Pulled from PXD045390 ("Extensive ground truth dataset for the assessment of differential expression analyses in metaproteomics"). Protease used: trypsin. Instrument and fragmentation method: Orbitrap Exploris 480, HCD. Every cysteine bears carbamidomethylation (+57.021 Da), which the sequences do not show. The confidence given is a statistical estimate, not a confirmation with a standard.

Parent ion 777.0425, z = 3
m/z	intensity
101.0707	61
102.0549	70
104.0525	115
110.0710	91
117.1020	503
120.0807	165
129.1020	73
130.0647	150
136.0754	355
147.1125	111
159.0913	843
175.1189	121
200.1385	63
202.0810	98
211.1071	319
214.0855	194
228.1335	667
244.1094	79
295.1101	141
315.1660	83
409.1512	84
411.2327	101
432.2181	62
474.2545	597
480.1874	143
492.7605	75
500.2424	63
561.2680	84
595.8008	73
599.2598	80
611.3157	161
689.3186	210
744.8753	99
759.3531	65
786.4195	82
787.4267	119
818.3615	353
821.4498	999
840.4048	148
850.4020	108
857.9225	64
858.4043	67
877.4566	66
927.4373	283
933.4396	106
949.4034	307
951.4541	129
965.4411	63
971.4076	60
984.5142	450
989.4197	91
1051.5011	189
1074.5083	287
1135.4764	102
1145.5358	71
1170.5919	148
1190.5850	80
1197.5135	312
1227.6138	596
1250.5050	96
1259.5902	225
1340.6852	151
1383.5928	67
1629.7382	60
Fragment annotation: y1+ +K (147.1125), y4+ +PTE (474.2545), y5+ +H (611.3157), y7+ +PL (821.4498), y7++ (411.2327), y8+ +Y (984.5142), y8++ (492.7605), y9+ +W (1170.5919), y10+ +G (1227.6138), y11+ +I (1340.6852), y15++ (857.9225), y19++ (1051.5011), b2+ +VQ (228.1335), b3+ +S (315.1660), b5+ +NA (500.2424), b10+ (989.4197), y1-H2O+ (129.1020), b2-NH3+ (211.1071), b10-H2O+ (971.4076), a2+ (200.1385), int. SN (202.0810), int. GW (244.1094), Imm-Q (101.0707), Imm-E (102.0549), Imm-H (110.0710), Imm-Y (136.0754), Imm-W (159.0913)
Proposed sequence: VQSNADGSTEIGWYPLHPTEK, 0.99
Mods: none
Calculated mass: 2328.1022 Da
Explained intensity: 55%
Backbone bonds with an ion: 12 of 20
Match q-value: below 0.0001
Residues the ladder does not order: V1-Q2, N4-A5, G7-E10, P15-L16, P18-E20
Further peaks fit a co-eluting peptide: IGEVHDGAATMDWMEQEQER [z=3] - y1+ (175.1189), y3+ (432.2181), y5+ (689.3186), y6+ (818.3615), b9+ (850.4020), y7+ (949.4034), b10+ (951.4541), y8+ (1135.4764), b12+ (1197.5135), y9+ (1250.5050), b13+ (1383.5928)